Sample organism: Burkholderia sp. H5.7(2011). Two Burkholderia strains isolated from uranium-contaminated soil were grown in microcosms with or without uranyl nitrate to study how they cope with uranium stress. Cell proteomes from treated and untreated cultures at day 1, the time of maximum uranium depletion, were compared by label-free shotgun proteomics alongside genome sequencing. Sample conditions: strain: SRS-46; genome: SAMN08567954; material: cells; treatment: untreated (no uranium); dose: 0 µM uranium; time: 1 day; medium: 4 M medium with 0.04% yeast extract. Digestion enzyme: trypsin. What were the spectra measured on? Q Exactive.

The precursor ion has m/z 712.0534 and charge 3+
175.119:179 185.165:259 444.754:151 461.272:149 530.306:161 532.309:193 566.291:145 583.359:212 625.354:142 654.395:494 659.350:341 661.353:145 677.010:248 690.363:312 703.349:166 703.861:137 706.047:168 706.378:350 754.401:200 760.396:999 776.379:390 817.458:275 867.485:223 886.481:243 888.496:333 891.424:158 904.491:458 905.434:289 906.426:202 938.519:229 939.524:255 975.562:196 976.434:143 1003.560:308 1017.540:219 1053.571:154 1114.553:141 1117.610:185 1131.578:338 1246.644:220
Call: RLAEIAYSVNEKTENIGAR
Confidence: 99%
Mods: none | Formula: C91H152N28O31 | Calculated monoisotopic mass: 2133.1178 Da | Precursor error: +9.6 ppm | Bond coverage: 11 of 18 | Observed mass: 2133.138 Da | Order not shown by the fragments: R1-I5, N15-A18
Labelled peaks: 175.119 (y1); 530.306 (y5); 659.350 (y6); 760.396 (y7); 888.496 (y8); 444.754 (y8^2); 1017.540 (y9); 1131.578 (y10); 566.291 (y10^2); 583.359 (b5); 654.395 (b6); 817.458 (b7); 904.491 (b8); 1003.560 (b9); 1117.610 (b10); 1246.644 (b11); 1114.553 (y10-NH3); 886.481 (b8-H2O); 975.562 (a9); 706.047 (prec-H2O^3); 706.378 (prec-NH3^3)